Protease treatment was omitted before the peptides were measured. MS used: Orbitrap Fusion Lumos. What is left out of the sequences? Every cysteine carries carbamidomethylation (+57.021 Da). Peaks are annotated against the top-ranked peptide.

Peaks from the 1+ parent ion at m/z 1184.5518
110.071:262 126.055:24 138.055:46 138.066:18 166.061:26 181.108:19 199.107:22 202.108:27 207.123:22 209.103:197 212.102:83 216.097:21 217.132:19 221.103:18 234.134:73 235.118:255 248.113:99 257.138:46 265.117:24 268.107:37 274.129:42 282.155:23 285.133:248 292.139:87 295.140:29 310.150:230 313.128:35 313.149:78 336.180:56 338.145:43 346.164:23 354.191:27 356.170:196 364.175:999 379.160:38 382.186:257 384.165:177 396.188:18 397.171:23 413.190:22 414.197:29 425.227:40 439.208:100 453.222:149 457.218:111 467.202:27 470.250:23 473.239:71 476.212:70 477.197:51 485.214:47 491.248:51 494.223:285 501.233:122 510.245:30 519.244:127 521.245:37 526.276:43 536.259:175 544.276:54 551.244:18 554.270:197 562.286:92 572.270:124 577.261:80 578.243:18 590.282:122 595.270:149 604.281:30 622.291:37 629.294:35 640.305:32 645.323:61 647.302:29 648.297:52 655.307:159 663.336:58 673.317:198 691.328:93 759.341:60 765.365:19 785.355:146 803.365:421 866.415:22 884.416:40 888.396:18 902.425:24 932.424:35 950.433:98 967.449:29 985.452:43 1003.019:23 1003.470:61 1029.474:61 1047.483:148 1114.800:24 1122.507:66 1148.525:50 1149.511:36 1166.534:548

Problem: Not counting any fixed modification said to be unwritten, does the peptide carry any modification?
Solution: No, none.

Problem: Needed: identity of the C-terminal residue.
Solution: Tyrosine, Y.

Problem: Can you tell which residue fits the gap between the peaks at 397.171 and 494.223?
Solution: The distance between the peaks is 97.052, which fits the residue mass of proline (P), 97.053.

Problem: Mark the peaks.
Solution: 397.171: y3; 494.223: y4; 595.270: y5; 803.365: y7; 950.433: y8; 1047.483: y9; 235.118: b2; 382.186: b3; 519.244: b4; 590.282: b5; 691.328: b6; 902.425: b8; 1003.470: b9; 265.117: y2-H2O; 379.160: y3-H2O; 476.212: y4-H2O; 577.261: y5-H2O; 578.243: y5-NH3; 648.297: y6-H2O; 785.355: y7-H2O; 932.424: y8-H2O; 1029.474: y9-H2O; 572.270: b5-H2O; 673.317: b6-H2O; 884.416: b8-H2O; 985.452: b9-H2O; 207.123: a2; 354.191: a3; 491.248: a4; 562.286: a5; 663.336: a6; 1166.534: p-H2O; 181.108: internal-HA-CO; 199.107: internal-TP; 209.103: internal-HA; 212.102: internal-PN; 216.097: internal-NT; 257.138: internal-FH-CO; 285.133: internal-FH; 292.139: internal-HAT-H2O; 295.140: internal-TPN-H2O; 310.150: internal-HAT; 313.149: internal-TPN; 356.170: internal-FHA; 414.197: internal-TPNT; 453.222: internal-PFHA; 457.218: internal-FHAT; 554.270: internal-PFHAT; 110.071: imm H

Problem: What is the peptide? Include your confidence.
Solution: HPFHATPNTY
Estimated confidence: very high

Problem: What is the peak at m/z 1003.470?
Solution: The signal at m/z 1003.470 is annotated b9: the first 9 residues (HPFHATPNT), charge 1+.